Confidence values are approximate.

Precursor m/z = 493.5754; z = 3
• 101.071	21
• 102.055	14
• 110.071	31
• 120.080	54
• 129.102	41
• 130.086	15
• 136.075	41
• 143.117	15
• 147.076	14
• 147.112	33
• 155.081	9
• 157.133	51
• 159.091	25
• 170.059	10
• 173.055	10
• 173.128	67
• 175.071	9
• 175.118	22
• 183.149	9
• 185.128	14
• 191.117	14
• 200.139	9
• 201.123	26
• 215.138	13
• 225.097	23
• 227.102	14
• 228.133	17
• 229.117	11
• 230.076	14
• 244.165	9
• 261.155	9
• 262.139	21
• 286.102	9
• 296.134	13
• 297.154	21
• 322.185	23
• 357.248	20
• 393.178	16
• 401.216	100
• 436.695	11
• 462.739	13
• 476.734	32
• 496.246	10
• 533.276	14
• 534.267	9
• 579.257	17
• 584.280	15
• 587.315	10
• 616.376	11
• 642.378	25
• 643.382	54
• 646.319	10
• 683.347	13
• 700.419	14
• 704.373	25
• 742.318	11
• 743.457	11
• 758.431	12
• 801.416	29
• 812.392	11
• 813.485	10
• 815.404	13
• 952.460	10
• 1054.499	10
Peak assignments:
101.071 → immonium Q
110.071 → immonium H
129.102 → y1-H2O
130.086 → y1-NH3
136.075 → immonium Y
147.112 → y1
159.091 → immonium W
173.128 → a2
201.123 → b2
262.139 → y2
296.134 → int SHA
322.185 → int HAL
393.178 → y3
496.246 → b5
579.257 → y4
742.318 → y5
1054.499 → y8
Top candidate: TVSHALQYWMDK
Reliability: 0.99
Lower-ranked matches: none
Modifications: none
Intensity explained: 33%
Observed mass: 1477.704 Da
Stretches of unproven order: T1-V2, S3-H4, L6-Q7

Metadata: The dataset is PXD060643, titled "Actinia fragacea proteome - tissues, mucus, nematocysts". organism=Actinia fragacea. Experimental condition: extract: SDT buffer protein extract, trypsin digest. Protease used: trypsin. MS instrument: Q Exactive HF.